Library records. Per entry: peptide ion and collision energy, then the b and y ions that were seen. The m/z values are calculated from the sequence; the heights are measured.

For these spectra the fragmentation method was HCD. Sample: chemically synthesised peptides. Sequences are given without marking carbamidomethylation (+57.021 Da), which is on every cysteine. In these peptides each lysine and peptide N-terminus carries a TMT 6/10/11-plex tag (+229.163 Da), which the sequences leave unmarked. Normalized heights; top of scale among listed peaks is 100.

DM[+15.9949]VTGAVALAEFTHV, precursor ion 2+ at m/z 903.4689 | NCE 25
[
255.1452  100 y2
345.1971  10 b1
356.1928  44 y3
492.2325  5 b2
503.2613  24 y4
591.3010  8 b3
632.3038  13 y5
692.3486  7 b4
703.3409  16 y6
816.4250  8 y7
820.4072  13 b6
844.9294  62 b14(2+)
887.4622  11 y8
919.4756  23 b7
986.5306  4 y9
990.5128  25 b8
1103.5968  21 b9
1114.5891  6 y11
1174.6339  14 b10
1303.6765  19 b11
1450.7449  15 b12
1551.7926  19 b13
]

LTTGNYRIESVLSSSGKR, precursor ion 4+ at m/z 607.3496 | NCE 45
[
175.1190  100 y1
266.6920  2 y2(2+)
295.2028  6 y3(2+)
338.7188  9 y4(2+)
343.2543  51 b1
382.2348  5 y5(2+)
425.7508  9 y6(2+)
444.3019  32 b2
482.2929  14 y7(2+)
518.2928  21 b7(2+)
531.8271  6 y8(2+)
545.3496  22 b3
574.8349  4 b8(2+)
575.3431  27 y9(2+)
602.3711  32 b4
639.3562  29 b9(2+)
639.8644  41 y10(2+)
676.4304  2 y4
682.8722  30 b10(2+)
695.3814  6 y17(3+)
696.4064  18 y11(2+)
716.4140  44 b5
732.4064  13 b11(2+)
751.4265  5 b17(3+)
763.4623  4 y5
788.9484  4 b12(2+)
832.4645  5 b13(2+)
850.4944  12 y6
879.4774  10 b6
941.5208  3 y15(2+)
963.5784  8 y7
1149.6790  4 y9
1391.8055  2 y11
]

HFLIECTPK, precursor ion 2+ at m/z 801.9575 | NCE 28
[
367.2291  72 b1
376.2757  43 y1
473.3285  100 y2
514.2975  44 b2
574.3762  17 y3
627.3816  52 b3
734.4068  46 y4
740.4656  38 b4
863.4494  41 y5
869.5082  31 b5
976.5335  47 y6
1029.5389  17 b6
1089.6176  32 y7
1130.5865  21 b7
1227.6394  11 b8
1236.6859  43 y8
]

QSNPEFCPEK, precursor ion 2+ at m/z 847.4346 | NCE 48
[
358.2288  100 b1
376.2757  60 y1
445.2608  53 b2
505.3183  10 y2
559.3038  47 b3
602.3711  38 y3
656.3565  6 b4
762.4017  8 y4
785.3991  14 b5
909.4702  3 y5
932.4675  2 b6
1135.5656  1 y7
]

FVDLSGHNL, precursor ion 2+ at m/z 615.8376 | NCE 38
[
132.1019  4 y1
246.1448  9 y2
377.2386  19 b1
383.2037  10 y3
440.2252  3 y4
476.3070  14 b2
493.2689  22 b7(2+)
527.2573  3 y5
550.2903  17 b8(2+)
591.3340  80 b3
640.3413  2 y6
704.4180  25 b4
791.4501  35 b5
848.4716  100 b6
985.5305  3 b7
]

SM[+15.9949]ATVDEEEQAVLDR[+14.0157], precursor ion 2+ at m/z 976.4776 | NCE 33
[
189.1346  100 y1
304.1616  5 y2
317.2022  25 b1
417.2456  7 y3
464.2376  10 b2
516.3140  6 y4
535.2748  9 b3
587.3511  7 y5
636.3224  10 b4
715.4097  14 y6
735.3909  15 b5
844.4523  13 y7
850.4178  24 b6
973.4949  13 y8
979.4604  10 b7
1102.5375  43 y9
1108.5029  10 b8
1217.5645  23 y10
1237.5455  11 b9
1316.6328  13 y11
1365.6041  3 b10
1417.6805  13 y12
1436.6412  5 b11
1488.7177  15 y13
1535.7097  5 b12
1635.7531  4 y14
1763.8207  10 b14
]

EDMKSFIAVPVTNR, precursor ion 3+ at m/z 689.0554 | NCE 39
[
175.1190  51 y1
289.1619  7 y2
293.6690  4 y5(2+)
359.2128  20 b1
390.2096  9 y3
474.2397  54 b2
481.7727  13 b4(2+)
489.2780  4 y4
525.2887  25 b5(2+)
586.3307  67 y5
598.8229  62 b6(2+)
605.2802  6 b3
655.3649  59 b7(2+)
685.3992  13 y6
690.8835  100 b8(2+)
730.9430  4 y11(2+)
740.4177  33 b9(2+)
756.4363  28 y7
796.4632  19 y12(2+)
838.4783  1 b11(2+)
853.9767  6 y13(2+)
869.5203  12 y8
946.0236  9 b13(2+)
1016.5887  6 y9
1103.6207  9 y10
1380.7598  3 b8
]

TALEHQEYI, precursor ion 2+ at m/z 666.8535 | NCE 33
[
132.1019  3 y1
295.1652  6 y2
331.2179  1 b1
391.2239  30 b5(2+)
402.2550  4 b2
455.2532  63 b6(2+)
515.3391  8 b3
519.7745  100 b7(2+)
601.3062  24 b8(2+)
644.3817  42 b4
689.3253  3 y5
781.4406  23 b5
909.4991  3 b6
1038.5417  2 b7
]

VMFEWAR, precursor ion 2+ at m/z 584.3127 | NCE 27
[
175.1190  100 y1
246.1561  7 y2
329.2386  56 b1
432.2354  76 y3
460.2791  17 b2
607.3475  12 b3
708.3464  7 y5
736.3901  67 b4
839.3868  27 y6
922.4694  19 b5
993.5065  23 b6
]

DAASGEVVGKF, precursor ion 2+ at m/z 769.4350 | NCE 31
[
345.1971  46 b1
416.2343  35 b2
487.2714  46 b3
523.3442  15 y2
574.3034  27 b4
580.3656  75 y3
631.3249  12 b5
679.4340  47 y4
686.8954  100 b10(2+)
760.3675  81 b6
778.5024  45 y5
859.4359  70 b7
907.5450  9 y6
958.5043  64 b8
964.5665  39 y7
1015.5258  15 b9
1051.5985  51 y8
1122.6356  36 y9
1193.6727  47 y10
]

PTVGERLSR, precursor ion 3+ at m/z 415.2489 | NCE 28
[
175.1190  100 y1
262.1510  19 y2
266.1717  33 y4(2+)
359.2037  9 y6(2+)
375.2350  29 y3
408.7379  8 y7(2+)
428.2707  85 b2
435.2558  19 b6(2+)
459.2618  12 y8(2+)
491.7978  5 b7(2+)
527.3391  22 b3
535.3138  35 b8(2+)
584.3605  26 b4
713.4031  21 b5
717.4002  6 y6
917.5163  5 y8
]